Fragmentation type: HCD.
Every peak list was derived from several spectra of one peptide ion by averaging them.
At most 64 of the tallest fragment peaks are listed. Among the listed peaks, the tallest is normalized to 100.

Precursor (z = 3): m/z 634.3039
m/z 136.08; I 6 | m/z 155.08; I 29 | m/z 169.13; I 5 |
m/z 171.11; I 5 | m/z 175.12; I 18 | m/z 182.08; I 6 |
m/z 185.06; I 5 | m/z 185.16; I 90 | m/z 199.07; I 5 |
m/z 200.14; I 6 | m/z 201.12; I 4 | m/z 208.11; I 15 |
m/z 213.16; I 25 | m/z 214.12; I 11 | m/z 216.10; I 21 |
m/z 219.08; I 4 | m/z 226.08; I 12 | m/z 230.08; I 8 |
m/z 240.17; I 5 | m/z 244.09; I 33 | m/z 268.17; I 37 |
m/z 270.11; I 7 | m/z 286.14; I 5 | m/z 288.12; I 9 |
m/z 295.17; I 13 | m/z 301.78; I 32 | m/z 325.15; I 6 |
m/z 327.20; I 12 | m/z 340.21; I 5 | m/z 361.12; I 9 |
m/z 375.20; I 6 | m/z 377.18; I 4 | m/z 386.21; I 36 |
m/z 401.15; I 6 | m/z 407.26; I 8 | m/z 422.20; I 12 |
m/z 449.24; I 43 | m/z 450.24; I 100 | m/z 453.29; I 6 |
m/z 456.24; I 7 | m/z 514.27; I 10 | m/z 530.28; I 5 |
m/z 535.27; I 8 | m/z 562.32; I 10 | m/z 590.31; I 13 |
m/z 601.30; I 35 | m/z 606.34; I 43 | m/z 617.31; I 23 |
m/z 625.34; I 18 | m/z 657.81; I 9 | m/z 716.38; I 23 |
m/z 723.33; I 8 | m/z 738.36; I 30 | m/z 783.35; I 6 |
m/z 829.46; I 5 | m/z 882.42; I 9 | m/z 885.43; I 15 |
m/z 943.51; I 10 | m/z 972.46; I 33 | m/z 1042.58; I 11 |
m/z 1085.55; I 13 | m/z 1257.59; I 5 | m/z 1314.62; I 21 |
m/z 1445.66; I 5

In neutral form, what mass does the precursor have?
1899.890 Da, from (m/z − 1.00728) × 3.

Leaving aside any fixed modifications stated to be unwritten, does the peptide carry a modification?
Nope.

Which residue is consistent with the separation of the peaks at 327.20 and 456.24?
The separation is 129.04, consistent with glutamate (E) at residue mass 129.04.

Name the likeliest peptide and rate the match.
LVNEMGGDISFHSQPNR - 99%

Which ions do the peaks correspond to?
mz,ion
175.12,y(1)
386.21,y(3)
514.27,y(4)
601.30,y(5)
738.36,y(6)
885.43,y(7)
972.46,y(8)
1085.55,y(9)
1257.59,y(11)
1314.62,y(12)
657.81,y(12)^2
1445.66,y(13)
723.33,y(13)^2
213.16,b(2)
327.20,b(3)
456.24,b(4)
185.16,a(2)
230.08,internal GGD
286.14,internal GDI
361.12,internal MGGD

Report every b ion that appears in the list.
b2, b3 and b4.

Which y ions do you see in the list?
y1, y3, y4, y5, y6, y7, y8, y9, y11, y12 and y13.

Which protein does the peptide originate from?
Signal transduction histidine-protein kinase BarA (barA, P0AEC5), residues 492 to 508.